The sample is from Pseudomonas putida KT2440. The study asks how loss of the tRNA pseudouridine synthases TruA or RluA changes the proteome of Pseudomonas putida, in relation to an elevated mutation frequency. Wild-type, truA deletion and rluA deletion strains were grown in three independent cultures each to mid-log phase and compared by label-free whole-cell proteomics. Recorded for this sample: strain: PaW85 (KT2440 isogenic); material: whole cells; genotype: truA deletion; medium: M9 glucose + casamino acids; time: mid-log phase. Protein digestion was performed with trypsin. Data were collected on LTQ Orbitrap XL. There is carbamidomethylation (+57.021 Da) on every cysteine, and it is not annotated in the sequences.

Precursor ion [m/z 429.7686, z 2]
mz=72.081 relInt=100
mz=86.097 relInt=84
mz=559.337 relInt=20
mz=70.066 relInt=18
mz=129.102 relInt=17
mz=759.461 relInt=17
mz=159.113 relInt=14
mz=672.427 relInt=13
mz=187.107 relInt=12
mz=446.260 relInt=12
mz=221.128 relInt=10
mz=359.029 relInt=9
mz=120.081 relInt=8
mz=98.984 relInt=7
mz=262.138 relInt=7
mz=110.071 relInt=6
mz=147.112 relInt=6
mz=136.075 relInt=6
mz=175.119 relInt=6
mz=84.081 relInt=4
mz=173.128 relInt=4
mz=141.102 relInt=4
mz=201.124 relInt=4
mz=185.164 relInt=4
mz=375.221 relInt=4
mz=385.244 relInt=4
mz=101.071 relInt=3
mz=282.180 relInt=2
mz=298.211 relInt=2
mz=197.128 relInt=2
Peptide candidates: {"VSILAIDK": 0.99}
Modified residues: none
Monoisotopic mass: 857.5222 Da
Error: +0.5 ppm
Intensity explained: 80%
Bond coverage: 7 of 7
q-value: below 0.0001
Observed mass: 857.523 Da
Annotation:
mz=72.081 relInt=100 annotation=Imm-V
mz=86.097 relInt=84 annotation=Imm-L/I
mz=559.337 relInt=20 annotation=y5
mz=70.066 relInt=18 annotation=n/a
mz=129.102 relInt=17 annotation=y1-H2O
mz=759.461 relInt=17 annotation=y7
mz=159.113 relInt=14 annotation=a2
mz=672.427 relInt=13 annotation=y6
mz=187.107 relInt=12 annotation=b2
mz=446.260 relInt=12 annotation=y4
mz=221.128 relInt=10 annotation=n/a
mz=359.029 relInt=9 annotation=n/a
mz=120.081 relInt=8 annotation=n/a
mz=98.984 relInt=7 annotation=n/a
mz=262.138 relInt=7 annotation=y2
mz=110.071 relInt=6 annotation=n/a
mz=147.112 relInt=6 annotation=y1
mz=136.075 relInt=6 annotation=n/a
mz=175.119 relInt=6 annotation=n/a
mz=84.081 relInt=4 annotation=Imm-K-NH3
mz=173.128 relInt=4 annotation=SI-CO internal
mz=141.102 relInt=4 annotation=n/a
mz=201.124 relInt=4 annotation=SI internal
mz=185.164 relInt=4 annotation=n/a
mz=375.221 relInt=4 annotation=y3
mz=385.244 relInt=4 annotation=SILA internal
mz=101.071 relInt=3 annotation=n/a
mz=282.180 relInt=2 annotation=b3-H2O
mz=298.211 relInt=2 annotation=ILA internal
mz=197.128 relInt=2 annotation=n/a